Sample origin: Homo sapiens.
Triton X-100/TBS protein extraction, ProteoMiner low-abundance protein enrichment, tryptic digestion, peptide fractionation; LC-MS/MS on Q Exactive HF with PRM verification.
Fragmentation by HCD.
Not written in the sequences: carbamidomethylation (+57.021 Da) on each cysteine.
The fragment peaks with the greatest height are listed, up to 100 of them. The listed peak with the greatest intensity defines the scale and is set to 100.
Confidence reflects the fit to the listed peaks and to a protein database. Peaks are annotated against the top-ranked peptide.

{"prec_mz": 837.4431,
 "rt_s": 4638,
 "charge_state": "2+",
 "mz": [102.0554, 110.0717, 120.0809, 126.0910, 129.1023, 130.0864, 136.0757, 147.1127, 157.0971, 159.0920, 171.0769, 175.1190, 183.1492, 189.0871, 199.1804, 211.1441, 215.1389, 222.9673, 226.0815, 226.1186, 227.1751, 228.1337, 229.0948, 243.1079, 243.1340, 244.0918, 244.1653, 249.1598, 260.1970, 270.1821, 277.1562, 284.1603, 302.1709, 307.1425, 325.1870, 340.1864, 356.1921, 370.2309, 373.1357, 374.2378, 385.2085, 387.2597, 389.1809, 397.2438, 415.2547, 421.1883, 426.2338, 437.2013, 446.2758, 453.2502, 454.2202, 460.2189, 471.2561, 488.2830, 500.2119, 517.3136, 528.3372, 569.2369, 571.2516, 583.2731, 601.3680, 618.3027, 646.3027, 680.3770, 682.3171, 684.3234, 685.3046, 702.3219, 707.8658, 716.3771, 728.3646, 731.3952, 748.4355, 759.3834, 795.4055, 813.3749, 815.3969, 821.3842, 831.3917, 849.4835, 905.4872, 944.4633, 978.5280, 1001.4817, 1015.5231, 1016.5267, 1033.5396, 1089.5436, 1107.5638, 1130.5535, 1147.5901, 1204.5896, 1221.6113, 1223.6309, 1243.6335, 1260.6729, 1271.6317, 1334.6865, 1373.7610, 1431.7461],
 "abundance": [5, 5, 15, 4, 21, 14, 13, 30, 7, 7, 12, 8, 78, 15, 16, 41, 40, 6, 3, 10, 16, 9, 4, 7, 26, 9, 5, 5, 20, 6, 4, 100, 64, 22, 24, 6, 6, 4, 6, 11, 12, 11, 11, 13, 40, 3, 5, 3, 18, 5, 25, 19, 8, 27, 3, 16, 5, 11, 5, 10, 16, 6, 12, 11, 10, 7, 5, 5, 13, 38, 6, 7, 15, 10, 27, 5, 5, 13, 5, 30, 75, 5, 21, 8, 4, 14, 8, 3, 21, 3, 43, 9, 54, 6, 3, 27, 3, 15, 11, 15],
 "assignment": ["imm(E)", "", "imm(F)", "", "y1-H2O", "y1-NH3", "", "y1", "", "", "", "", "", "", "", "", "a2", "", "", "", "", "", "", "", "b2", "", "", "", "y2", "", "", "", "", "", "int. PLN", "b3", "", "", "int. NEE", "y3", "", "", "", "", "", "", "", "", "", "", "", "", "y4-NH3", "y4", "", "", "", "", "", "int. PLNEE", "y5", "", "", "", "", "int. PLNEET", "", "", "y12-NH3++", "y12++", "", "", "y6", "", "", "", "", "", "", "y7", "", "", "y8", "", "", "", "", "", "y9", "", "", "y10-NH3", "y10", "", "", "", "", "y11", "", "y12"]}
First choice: LEPLNEETFINNLK
Assignment confidence: 0.99
Calculated mass: 1672.8672 Da; Error: +2.7 ppm; Protein's organism: Homo sapiens; Precursor neutral mass: 1672.872 Da; Residues whose order the peaks leave open: L1-E2
Likely co-fragmented peptide: STLLINQPQYAWLK (2+, m/z 837.96): b2 at 189.0871, b3 at 302.1709, b4 at 415.2547, y3 at 446.2758, y4 at 517.3136, b5 at 528.3372, y5 at 680.3770, y7 at 905.4872, y9 at 1147.5901, y10 at 1260.6729, y11 at 1373.7610